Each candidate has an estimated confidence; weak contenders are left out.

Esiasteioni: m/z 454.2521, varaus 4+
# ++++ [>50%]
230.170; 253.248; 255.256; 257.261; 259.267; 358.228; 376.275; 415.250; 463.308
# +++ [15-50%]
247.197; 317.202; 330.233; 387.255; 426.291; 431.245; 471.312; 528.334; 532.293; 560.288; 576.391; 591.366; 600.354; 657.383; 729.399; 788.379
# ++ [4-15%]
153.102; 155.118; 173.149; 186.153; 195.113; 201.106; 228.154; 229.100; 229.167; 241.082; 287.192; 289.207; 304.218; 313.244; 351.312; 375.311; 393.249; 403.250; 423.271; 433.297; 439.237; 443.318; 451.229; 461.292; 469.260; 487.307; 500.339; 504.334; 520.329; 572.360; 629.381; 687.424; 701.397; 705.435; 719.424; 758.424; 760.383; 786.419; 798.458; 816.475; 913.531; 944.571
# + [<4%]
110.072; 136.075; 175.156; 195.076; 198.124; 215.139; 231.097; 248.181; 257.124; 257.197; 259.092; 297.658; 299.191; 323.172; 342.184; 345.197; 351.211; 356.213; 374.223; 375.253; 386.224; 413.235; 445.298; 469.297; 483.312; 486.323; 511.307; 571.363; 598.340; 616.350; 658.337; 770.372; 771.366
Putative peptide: [TMT6plex]-SNEPMLPPQSQK[TMT6plex] (confident, 99%)
PTMs: a TMT 6/10/11-plex tag on the N-terminus and a TMT 6/10/11-plex tag on K12 | Share of listed intensity explained: 28% | Bond coverage: 10 of 11 | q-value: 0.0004 | Source protein: NADPH-dependent aldehyde reductase 1 (KIW84_040221, A0A9D4X4R2) | Neutral mass: 1812.979 Da
Fragment matches: 230.17 (tag ion); 289.21 (a1); 317.20 (b1); 323.17 (PPQ internal); 342.18 (PML internal); 351.21 (y4-H2O(2+)); 376.28 (y1); 403.25 (a2); 413.24 (b2-H2O); 431.25 (b2); 439.24 (PMLP internal); 486.32 (y2-H2O); 487.31 (y2-NH3); 504.33 (y2); 532.29 (a3); 560.29 (b3); 591.37 (y3); 719.42 (y4); 760.38 (a5); 770.37 (b5-H2O); 788.38 (b5); 816.48 (y5); 913.53 (y6)
Another precursor seems to contribute: [TMT6plex]-GQIEELSK[TMT6plex]/3 at m/z 454.61, with 415.25 (b2); 463.31 (y2); 528.33 (b3); 576.39 (y3); 705.44 (y4); 786.42 (b5)

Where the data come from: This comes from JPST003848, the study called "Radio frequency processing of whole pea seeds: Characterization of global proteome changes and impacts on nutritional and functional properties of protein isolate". The sample is from Lathyrus oleraceus subsp. oleraceus. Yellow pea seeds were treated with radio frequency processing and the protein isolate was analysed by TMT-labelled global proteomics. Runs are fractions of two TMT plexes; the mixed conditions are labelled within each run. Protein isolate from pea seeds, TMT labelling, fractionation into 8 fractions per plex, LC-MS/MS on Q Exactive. Conditions of this sample: material: seed protein isolate. Enzyme: trypsin. Source instrument: Q Exactive.